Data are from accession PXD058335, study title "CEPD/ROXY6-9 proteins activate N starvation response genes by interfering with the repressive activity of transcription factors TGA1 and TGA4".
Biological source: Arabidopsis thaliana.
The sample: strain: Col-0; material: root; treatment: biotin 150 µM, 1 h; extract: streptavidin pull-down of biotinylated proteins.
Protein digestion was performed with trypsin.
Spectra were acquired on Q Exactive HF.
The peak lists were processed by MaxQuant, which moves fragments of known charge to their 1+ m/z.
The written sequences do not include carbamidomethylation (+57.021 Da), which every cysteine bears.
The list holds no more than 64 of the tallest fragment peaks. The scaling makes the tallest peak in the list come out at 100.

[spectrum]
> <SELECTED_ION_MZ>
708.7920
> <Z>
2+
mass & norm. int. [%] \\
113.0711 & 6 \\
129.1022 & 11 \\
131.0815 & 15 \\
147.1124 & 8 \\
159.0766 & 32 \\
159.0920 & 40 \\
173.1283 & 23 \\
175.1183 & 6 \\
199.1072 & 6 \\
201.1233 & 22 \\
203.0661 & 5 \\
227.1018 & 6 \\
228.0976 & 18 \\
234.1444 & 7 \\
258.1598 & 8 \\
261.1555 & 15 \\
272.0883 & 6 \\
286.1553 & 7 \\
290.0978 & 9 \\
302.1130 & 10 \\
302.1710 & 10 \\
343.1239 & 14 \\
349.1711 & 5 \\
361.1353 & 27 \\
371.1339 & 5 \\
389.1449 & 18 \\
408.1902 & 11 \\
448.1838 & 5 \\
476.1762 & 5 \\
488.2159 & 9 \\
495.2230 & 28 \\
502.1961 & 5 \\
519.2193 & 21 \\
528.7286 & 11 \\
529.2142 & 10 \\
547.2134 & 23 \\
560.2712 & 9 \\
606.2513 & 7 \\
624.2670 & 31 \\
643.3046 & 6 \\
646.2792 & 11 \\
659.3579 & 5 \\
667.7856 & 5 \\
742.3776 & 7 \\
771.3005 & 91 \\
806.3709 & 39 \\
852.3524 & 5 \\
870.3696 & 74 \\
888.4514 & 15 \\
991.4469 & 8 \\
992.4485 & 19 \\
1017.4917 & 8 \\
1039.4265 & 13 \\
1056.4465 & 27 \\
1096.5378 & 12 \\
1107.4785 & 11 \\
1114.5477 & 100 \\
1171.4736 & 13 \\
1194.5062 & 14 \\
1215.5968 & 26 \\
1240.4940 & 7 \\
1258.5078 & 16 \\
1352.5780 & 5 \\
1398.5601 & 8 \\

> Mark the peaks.
147.11 y1 +K; 261.16 y2 +N; 408.19 y3 +M[Oxidation]; 495.22 y4 +S; 624.27 y5 +E; 771.30 y6 +M[Oxidation]; 870.37 y7 +V; 1056.45 y8 +W; 528.73 y8 2+; 1171.47 y9 +D; 1258.51 y10 +S; 159.08 b2 +AS; 361.14 b4 +SD; 547.21 b5 +W; 646.28 b6 +V; 129.10 y1-H2O; 560.27 y5-CH4SO; 606.25 y5-H2O; 806.37 y7-CH4SO; 852.35 y7-H2O; 992.45 y8-CH4SO; 1039.43 y8-NH3; 1107.48 y9-CH4SO; 1194.51 y10-CH4SO; 1240.49 y10-H2O; 228.10 b3-H2O; 343.12 b4-H2O; 131.08 a2; 519.22 a5; 203.07 internal-SD; 258.16 internal-WV-CO; 272.09 internal-SSD-H2O; 286.16 internal-WV; 290.10 internal-SSD; 302.11 internal-DW; 371.13 internal-SDW-H2O; 389.14 internal-SDW; 476.18 internal-SSDW; 488.22 internal-SDWV; 159.09 Imm-W

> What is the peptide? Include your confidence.
ASSDWVM[Oxidation]ESM[Oxidation]NK
Confidence: 0.99
Other possibilities: none in contention

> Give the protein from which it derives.
Phenylalanine ammonia-lyase 2 (PAL2, P45724), residues 93 to 104; number of other genes with the same peptide: 3.

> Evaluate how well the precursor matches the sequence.
Taking 708.7921 as the calculated m/z, the error equals -0.2 ppm.

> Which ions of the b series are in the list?
b2, b4, b5 and b6.

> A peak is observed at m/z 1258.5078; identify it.
The m/z 1258.5078 peak is y10, meaning the last 10 residues (SDWVMESMNK), charge 1+.